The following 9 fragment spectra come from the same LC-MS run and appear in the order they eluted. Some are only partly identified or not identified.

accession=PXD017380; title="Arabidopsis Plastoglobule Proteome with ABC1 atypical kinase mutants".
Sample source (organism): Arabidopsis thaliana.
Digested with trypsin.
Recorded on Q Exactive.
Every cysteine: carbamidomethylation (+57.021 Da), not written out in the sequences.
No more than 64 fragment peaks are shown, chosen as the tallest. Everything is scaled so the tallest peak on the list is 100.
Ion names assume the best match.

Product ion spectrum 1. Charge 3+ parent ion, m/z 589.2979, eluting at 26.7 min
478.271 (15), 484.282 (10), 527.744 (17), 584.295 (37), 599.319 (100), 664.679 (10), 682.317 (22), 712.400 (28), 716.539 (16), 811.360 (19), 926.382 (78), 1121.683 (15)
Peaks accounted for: {"y10(2+)": 527.74, "y11(2+)": 584.30, "b7": 599.32, "b8": 712.40}
Candidate peptides:
1) AGANLTALPFTSSSEGSR | 0.60
Neutral mass: 1764.872 Da

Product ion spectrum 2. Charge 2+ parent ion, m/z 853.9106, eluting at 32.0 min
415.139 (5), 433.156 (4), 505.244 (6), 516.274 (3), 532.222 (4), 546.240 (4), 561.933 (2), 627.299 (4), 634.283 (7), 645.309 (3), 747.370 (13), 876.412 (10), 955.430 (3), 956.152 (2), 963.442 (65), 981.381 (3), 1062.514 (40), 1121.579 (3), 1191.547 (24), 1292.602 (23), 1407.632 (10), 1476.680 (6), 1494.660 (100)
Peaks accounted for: {"internal SDTE": 433.16, "y4": 505.24, "b5": 516.27, "b6-H2O": 627.30, "y5": 634.28, "b6": 645.31, "y6": 747.37, "y7": 876.41, "y8": 963.44, "y9": 1062.51, "y10": 1191.55, "y11": 1292.60, "y12": 1407.63, "y13": 1494.66}
Candidate peptides:
1) LVSDTEVSELETNDR | 0.99
Backbone bonds with an ion: 10 of 14 | Neutral mass: 1705.807 Da

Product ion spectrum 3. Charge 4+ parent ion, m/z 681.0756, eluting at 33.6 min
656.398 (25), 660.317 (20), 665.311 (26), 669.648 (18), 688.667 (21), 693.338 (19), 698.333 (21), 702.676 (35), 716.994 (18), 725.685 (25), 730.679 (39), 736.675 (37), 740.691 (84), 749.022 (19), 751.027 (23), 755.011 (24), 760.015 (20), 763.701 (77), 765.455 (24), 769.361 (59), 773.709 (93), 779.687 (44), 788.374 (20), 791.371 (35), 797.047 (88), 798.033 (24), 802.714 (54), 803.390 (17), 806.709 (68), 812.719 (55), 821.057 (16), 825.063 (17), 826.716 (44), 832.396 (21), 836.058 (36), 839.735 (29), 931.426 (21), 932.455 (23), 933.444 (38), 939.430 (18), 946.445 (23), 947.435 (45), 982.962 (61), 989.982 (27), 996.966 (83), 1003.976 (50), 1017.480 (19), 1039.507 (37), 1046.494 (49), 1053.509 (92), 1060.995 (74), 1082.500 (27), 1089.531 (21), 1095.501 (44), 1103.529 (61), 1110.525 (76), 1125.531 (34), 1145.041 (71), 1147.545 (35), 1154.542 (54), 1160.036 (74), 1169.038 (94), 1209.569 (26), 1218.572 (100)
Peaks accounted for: none made
Candidate peptides: no peptide assigned
Neutral mass: 2720.273 Da

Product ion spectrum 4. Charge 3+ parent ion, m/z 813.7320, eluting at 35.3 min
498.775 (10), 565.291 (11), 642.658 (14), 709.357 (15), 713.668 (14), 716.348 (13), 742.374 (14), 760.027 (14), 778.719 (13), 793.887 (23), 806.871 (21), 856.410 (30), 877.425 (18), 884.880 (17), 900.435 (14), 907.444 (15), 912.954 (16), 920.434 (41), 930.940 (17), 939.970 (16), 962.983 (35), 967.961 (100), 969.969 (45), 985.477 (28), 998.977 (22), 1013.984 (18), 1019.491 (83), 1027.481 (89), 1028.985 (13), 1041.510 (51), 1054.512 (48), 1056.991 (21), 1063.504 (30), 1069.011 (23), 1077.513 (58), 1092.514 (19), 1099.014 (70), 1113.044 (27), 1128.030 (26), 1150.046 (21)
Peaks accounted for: none made
Candidate peptides: unidentified
Neutral mass: 2438.174 Da

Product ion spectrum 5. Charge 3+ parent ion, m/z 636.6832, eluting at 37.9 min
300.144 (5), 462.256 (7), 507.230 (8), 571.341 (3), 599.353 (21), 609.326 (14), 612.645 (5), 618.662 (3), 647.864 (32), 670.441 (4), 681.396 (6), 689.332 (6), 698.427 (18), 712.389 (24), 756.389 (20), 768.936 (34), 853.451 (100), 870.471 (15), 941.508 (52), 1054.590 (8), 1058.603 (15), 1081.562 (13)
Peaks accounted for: {"y4": 462.26, "b6": 599.35, "y5": 609.33, "b7-NH3": 681.40, "b7": 698.43, "y6": 756.39, "y7": 853.45, "b9": 941.51, "b10": 1054.59, "y9": 1081.56}
Candidate peptides:
1) KLGTAQVQDLPFFDTVK as its M+1 isotope | 0.90
Backbone bonds with an ion: 8 of 16 | Neutral mass: 1907.028 Da (M+1 peak)

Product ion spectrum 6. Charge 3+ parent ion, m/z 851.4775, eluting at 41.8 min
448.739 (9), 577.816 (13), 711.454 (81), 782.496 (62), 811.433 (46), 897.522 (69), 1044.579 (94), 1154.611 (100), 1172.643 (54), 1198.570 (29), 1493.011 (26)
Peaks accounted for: {"b11(2+)": 577.82, "y6": 711.45, "y7": 782.50, "y8": 897.52, "y9": 1044.58, "b11": 1154.61, "y10": 1172.64}
Candidate peptides:
1) IIKALGEAQDDILQFDAPVLINR | 0.90
Backbone bonds with an ion: 6 of 22 | Neutral mass: 2551.411 Da

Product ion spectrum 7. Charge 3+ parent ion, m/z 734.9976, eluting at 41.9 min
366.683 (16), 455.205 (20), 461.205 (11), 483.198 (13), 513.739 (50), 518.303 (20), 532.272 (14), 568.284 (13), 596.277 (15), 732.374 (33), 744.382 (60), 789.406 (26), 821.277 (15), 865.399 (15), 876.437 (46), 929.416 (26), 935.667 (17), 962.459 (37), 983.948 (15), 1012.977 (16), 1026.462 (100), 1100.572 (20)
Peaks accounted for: {"b4": 483.20, "y9(2+)": 513.74, "y5": 532.27, "a5": 568.28, "b5": 596.28, "y8": 929.42, "y9": 1026.46}
Candidate peptides:
1) GDYFLVGYDFPSYM(ox)DAQAK | 0.60
Neutral mass: 2201.971 Da

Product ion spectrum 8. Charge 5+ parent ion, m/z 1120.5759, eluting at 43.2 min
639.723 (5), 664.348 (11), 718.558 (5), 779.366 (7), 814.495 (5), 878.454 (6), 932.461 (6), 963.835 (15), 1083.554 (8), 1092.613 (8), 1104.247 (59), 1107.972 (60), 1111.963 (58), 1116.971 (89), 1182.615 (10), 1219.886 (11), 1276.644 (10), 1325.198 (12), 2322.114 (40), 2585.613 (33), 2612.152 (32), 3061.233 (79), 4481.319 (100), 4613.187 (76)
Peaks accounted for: none made
Candidate peptides: unassigned
Neutral mass: 5597.843 Da

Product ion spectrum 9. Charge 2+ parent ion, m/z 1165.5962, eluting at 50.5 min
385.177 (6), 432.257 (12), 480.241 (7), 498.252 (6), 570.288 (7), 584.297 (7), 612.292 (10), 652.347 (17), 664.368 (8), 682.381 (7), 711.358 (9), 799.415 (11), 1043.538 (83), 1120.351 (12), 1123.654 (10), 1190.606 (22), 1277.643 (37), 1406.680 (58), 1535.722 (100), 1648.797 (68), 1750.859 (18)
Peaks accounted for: none made
Candidate peptides: no peptide assigned
Neutral mass: 2329.178 Da